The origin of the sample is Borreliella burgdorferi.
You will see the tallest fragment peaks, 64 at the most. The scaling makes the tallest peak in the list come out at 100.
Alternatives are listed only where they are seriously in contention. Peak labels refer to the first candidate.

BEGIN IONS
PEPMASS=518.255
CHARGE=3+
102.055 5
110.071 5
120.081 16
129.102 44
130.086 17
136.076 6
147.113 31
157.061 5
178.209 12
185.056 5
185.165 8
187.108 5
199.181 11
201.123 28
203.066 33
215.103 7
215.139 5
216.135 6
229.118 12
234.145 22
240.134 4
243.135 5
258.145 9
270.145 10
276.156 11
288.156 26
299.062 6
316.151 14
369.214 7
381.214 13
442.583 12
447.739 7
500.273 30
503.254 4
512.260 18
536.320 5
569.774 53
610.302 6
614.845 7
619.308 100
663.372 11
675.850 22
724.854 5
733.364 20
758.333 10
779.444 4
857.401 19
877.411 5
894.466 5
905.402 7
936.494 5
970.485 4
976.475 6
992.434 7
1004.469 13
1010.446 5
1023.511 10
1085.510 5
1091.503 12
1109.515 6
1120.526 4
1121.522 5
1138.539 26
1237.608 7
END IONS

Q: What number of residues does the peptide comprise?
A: The peptide has 13 residues.

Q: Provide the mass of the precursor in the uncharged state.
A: Neutral mass: 1551.743 Da; formula: (m/z − 1.00728) × 3.

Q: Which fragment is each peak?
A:
y1	147.113
y2	234.145
y3	381.214
y6	779.444
y7	894.466
y7^2+	447.739
y8	1023.511
y8^2+	512.260
y9	1138.539
y9^2+	569.774
y10	1237.608
y10^2+	619.308
y11^2+	675.850
y12^2+	733.364
b2	203.066
b3	316.151
y1-H2O	129.102
y1-NH3	130.086
y2-H2O	216.135
y8-H2O^2+	503.254
y9-H2O	1120.526
y9-NH3	1121.522
y10-H2O^2+	610.302
y12-NH3^2+	724.854
b2-H2O	185.056
a3	288.156
internal VD-CO	187.108
internal N[+0.9840]L-CO	201.123
internal VD	215.103
internal IE-CO	215.139
internal N[+0.9840]L	229.118
internal IE	243.135
imm E	102.055
imm F	120.081

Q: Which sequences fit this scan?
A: SN[+0.9840]LVDEDRIEFSK
Assignment confidence: 99%
Other contenders: none found